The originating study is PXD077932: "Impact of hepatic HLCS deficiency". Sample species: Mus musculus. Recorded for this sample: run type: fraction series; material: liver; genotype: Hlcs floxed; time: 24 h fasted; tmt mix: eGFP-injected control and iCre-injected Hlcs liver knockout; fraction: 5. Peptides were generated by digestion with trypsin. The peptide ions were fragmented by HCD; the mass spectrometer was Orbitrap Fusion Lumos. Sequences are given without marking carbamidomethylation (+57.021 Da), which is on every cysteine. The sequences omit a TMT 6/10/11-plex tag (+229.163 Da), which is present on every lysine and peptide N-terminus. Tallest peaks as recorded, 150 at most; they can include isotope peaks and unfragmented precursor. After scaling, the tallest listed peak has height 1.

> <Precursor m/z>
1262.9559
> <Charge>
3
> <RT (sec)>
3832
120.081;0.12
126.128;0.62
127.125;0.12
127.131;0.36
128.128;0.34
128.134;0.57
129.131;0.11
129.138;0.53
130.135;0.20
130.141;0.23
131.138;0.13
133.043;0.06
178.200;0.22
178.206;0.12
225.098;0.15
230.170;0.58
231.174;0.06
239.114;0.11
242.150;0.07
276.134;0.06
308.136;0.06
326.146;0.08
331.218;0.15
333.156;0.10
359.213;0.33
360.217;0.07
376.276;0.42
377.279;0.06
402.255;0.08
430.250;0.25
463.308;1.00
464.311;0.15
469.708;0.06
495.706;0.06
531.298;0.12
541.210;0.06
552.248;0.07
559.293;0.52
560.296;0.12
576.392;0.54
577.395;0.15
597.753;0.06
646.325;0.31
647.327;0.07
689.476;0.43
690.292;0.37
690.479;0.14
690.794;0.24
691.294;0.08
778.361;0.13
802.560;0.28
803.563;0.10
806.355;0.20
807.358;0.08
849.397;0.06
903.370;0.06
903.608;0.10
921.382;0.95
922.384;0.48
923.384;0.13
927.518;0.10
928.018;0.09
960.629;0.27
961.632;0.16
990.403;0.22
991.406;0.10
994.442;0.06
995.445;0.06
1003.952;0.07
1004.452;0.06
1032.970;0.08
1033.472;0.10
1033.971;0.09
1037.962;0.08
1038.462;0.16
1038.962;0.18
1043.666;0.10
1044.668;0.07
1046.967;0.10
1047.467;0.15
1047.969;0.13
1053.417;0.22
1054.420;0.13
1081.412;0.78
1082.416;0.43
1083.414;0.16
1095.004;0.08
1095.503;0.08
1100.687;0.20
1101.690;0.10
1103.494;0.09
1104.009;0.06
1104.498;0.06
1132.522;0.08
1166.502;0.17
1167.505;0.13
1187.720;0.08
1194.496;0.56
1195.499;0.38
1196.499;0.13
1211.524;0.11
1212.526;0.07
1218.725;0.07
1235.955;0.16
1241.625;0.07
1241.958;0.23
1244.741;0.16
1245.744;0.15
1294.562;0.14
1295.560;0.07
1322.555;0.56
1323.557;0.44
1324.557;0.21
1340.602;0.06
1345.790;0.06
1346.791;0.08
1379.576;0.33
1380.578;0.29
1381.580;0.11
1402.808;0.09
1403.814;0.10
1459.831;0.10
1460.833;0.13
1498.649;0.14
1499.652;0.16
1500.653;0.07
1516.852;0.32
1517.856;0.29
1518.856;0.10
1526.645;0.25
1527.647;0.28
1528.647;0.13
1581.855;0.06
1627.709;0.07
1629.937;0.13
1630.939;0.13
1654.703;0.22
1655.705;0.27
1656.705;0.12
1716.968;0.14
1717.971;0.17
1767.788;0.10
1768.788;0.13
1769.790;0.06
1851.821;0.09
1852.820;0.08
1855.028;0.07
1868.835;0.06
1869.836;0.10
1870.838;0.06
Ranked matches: {"EAESCDCLQGFQLTHSLGGGTGSGM(ox)GTLLISK picked at isotope +1": "85%"}
Modified residues: oxidation on M25
Formula: C153[13C]8H263N41[15N]2O55S3
Theoretical neutral mass: 3784.8476 Da
Intensity explained: 87%
Observed mass: 3785.846 Da (M+1 peak)
Matched peaks: imm F at 120.081; reporter at 126.128; reporter at 127.125; reporter at 127.131; reporter at 128.128; reporter at 128.134; reporter at 129.131; reporter at 129.138; reporter at 130.135; reporter at 130.141; reporter at 131.138; imm C(cam) at 133.043; int. HS at 225.098; intact tag at 230.170; intact tag iso1 at 231.174; int. TH at 239.114; int. LQ at 242.150; int. FQ at 276.134; int. THS-H2O at 308.136; int. THS at 326.146; a1 at 331.218; int. QGF at 333.156; b1 at 359.213; b1 iso1 at 360.217; y1 at 376.276; y1 iso1 at 377.279; a2 at 402.255; b2 at 430.250; y2 at 463.308; y2 iso1 at 464.311; a3 at 531.298; b3 at 559.293; b3 iso1 at 560.296; y3 at 576.392; y3 iso1 at 577.395; b4 at 646.325; b4 iso1 at 647.327; y4 at 689.476; y4 iso1 at 690.479; a5 at 778.361; y5 at 802.560; y5 iso1 at 803.563; b5 at 806.355; b5 iso1 at 807.358; b6-H2O at 903.370; y6 at 903.608; b6 at 921.382; b6 iso1 at 922.384; b6 iso2 at 923.384; y7 at 960.629; y7 iso1 at 961.632; b15-H2O++ at 994.442; b16-H2O++ at 1037.962; b16-NH3++ at 1038.462; b16-NH3++ iso1 at 1038.962; y8-CH4SO at 1043.666; y8-CH4SO iso1 at 1044.668; b16++ at 1046.967; b16++ iso1 at 1047.467; b16++ iso2 at 1047.969; a7 at 1053.417; a7 iso1 at 1054.420; b7 at 1081.412; b7 iso1 at 1082.416; b7 iso2 at 1083.414; b17-NH3++ at 1095.004; b17-NH3++ iso1 at 1095.503; y9-CH4SO at 1100.687; y9-CH4SO iso1 at 1101.690; a8 at 1166.502; a8 iso1 at 1167.505; y10-CH4SO at 1187.720; b8 at 1194.496; b8 iso1 at 1195.499; b8 iso2 at 1196.499; y11-CH4SO at 1244.741; y11-CH4SO iso1 at 1245.744; a9 at 1294.562; a9 iso1 at 1295.560; b9 at 1322.555; b9 iso1 at 1323.557; b9 iso2 at 1324.557; y12-CH4SO at 1345.790; y12-CH4SO iso1 at 1346.791; b10 at 1379.576; b10 iso1 at 1380.578; b10 iso2 at 1381.580; y13-CH4SO at 1402.808; y13-CH4SO iso1 at 1403.814; y14-CH4SO at 1459.831; y14-CH4SO iso1 at 1460.833; a11 at 1498.649; a11 iso1 at 1499.652; a11 iso2 at 1500.653; y15-CH4SO at 1516.852; y15-CH4SO iso1 at 1517.856; y15-CH4SO iso2 at 1518.856; b11 at 1526.645; b11 iso1 at 1527.647; b11 iso2 at 1528.647; y16-CH4SO at 1629.937; y16-CH4SO iso1 at 1630.939; b12 at 1654.703; b12 iso1 at 1655.705; b12 iso2 at 1656.705; y17-CH4SO at 1716.968; y17-CH4SO iso1 at 1717.971; b13 at 1767.788; b13 iso1 at 1768.788; b13 iso2 at 1769.790; b14-NH3 at 1851.821; b14-NH3 iso1 at 1852.820; b14 at 1868.835; b14 iso1 at 1869.836; b14 iso2 at 1870.838